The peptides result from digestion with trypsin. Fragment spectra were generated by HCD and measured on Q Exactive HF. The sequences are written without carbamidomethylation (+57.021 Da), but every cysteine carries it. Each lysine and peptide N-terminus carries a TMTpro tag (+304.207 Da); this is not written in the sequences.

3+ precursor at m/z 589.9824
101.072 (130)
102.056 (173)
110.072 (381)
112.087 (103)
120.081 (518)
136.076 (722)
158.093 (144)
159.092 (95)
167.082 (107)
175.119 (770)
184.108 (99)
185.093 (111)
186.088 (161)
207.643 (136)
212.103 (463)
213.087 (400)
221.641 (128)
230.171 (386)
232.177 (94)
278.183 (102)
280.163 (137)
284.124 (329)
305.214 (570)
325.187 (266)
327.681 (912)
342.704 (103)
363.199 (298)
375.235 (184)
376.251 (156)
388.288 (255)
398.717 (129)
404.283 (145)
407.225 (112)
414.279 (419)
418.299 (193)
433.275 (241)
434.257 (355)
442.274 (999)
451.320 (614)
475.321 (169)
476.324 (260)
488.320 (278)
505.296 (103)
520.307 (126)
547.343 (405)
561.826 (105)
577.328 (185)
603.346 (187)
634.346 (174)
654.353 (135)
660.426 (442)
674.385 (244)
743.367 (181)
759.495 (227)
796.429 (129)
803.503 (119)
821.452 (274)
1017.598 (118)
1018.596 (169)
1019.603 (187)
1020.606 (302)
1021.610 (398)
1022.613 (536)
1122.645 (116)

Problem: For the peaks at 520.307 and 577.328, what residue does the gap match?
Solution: Gap: 57.021 | Match: glycine (G) | Residue mass: 57.021

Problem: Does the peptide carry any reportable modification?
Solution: No, none.

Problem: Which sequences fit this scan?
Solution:
1. QSGGQGQFADITVR (confidence 0.99)

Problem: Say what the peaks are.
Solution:
101.072 → imm. Q
112.087 → imm. R-NH3
120.081 → imm. F
158.093 → y1-NH3+
175.119 → y1+
305.214 → tag ion
375.235 → y3+
433.275 → b1+
488.320 → y4+
520.307 → b2+
577.328 → b3+
603.346 → y5+
634.346 → b4+
674.385 → y6+
821.452 → y7+